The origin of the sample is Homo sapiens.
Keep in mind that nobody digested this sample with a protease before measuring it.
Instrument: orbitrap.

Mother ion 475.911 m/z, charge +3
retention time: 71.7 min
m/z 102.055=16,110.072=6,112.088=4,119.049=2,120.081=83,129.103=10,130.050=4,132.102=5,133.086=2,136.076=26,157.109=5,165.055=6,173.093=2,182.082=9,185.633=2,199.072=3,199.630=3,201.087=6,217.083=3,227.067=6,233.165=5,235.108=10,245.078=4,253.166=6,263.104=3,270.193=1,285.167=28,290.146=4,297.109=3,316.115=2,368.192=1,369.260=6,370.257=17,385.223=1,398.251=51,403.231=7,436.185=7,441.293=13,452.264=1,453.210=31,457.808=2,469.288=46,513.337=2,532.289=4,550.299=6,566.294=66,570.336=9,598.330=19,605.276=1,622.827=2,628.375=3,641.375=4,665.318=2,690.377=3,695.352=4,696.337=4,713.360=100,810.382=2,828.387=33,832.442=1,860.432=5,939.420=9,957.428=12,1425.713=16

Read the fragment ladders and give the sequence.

The neutral mass of the precursor (m/z 475.911, 3+) is 1424.711 Da.

y ladder as read from the C-terminus, with water plus a proton (19.018) as the base:
y1 182.082: +163.064 = Y
y2 297.109: +115.027 = D
y3 453.210: +156.101 = R
y4 566.294: +113.084 = L/I
y6 828.387: +262.093 = a gap, perhaps D + F, or M + M
y7 957.428: +129.041 = E
From the final y ion to the whole peptide (MH+): 468.29 = a gap that this step does not resolve

b series, read from the N-terminus, beginning at a proton (1.007):
b2 285.167: +284.160 = a gap, perhaps Q + R
b3 398.251: +113.084 = L/I
b4 469.288: +71.037 = A
b5 598.330: +129.042 = E
b6 713.360: +115.030 = D
b7 860.432: +147.072 = F

So far the sequence reads <284.160>LAEDFLRDY, with masses in place of the unread parts. I and L are not distinguished.

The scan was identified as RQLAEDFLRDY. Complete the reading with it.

RQ accounts for the 284.160 gap (calc. 284.160).
Peptide mass: 1424.705 Da (calculated).

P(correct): 99%
Ions assigned: 182.082 [y1] | 297.109 [y2] | 453.210 [y3] | 566.294 [y4] | 828.387 [y6] | 957.428 [y7] | 285.167 [b2] | 398.251 [b3] | 199.630 [b3 2+] | 469.288 [b4] | 598.330 [b5] | 713.360 [b6] | 860.432 [b7] | 622.827 [b10 2+] | 436.185 [y3-NH3] | 810.382 [y6-H2O] | 939.420 [y7-H2O] | 452.264 [b4-NH3] | 695.352 [b6-H2O] | 696.337 [b6-NH3] | 370.257 [a3] | 441.293 [a4] | 570.336 [a5] | 1425.713 [precursor] | 173.093 [int. AE-CO] | 201.087 [int. AE] | 217.083 [int. ED-CO] | 227.067 [int. ED-H2O] | 235.108 [int. DF-CO] | 245.078 [int. ED] | 263.104 [int. DF] | 270.193 [int. LR] | 316.115 [int. AED] | 385.223 [int. LRD] | 532.289 [int. DFLR] | 102.055 [imm E] | 112.088 [imm R-NH3] | 120.081 [imm F] | 136.076 [imm Y]